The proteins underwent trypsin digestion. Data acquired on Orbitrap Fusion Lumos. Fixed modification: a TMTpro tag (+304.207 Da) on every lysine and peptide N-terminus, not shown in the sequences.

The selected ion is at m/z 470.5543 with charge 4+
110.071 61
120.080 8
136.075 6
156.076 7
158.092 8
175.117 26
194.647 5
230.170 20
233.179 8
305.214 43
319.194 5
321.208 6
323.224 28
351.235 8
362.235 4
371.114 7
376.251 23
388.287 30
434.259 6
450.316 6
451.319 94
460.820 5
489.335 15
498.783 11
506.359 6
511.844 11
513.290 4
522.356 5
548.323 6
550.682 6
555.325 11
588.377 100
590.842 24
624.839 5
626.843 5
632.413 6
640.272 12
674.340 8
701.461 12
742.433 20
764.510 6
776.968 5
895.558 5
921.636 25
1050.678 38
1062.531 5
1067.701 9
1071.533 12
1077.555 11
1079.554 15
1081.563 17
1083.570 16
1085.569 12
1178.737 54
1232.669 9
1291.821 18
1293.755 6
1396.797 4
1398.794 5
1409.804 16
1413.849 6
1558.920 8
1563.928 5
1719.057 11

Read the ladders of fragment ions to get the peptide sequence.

Since the precursor at m/z 470.5543 has charge 4+, its neutral mass is 1878.188 Da.

With water plus a proton (19.018) as the starting point, the y ladder from the C-terminus reads:
y1 451.319: +432.301 = K(+304.21)
y2 588.377: +137.058 = H
y3 701.461: +113.084 = L/I
Going from the last y ion to the whole peptide (MH+): 1177.73 = a gap that this step does not resolve

b ions read from the N-terminal end; the starting point is a proton (1.007):
b1 376.251: +375.244 = A with the terminal +304.21
b2 489.335: +113.084 = L/I
b3 921.636: +432.301 = K(+304.21)
b4 1050.678: +129.042 = E
b5 1178.737: +128.059 = Q
b6 1291.821: +113.084 = L/I
Remaining mass between the last b ion and MH+ - H2O: 569.36 = a gap that may be H + K(+304.21) (this step gives no order)

The matching sequence is AIKEQLHK, which has a calculated mass of 1878.187 Da. These steps cannot tell L from I.

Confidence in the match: very high
Fragment assignments:
m/z 588.377: y2+
m/z 451.319: y1+
m/z 110.071: imm(H)
m/z 1178.737: b5+
m/z 305.214: tag ion
m/z 1050.678: b4+
m/z 921.636: b3+
m/z 376.251: b1+
m/z 1291.821: b6+
m/z 489.335: b2+
m/z 701.461: y3+
m/z 351.235: y3++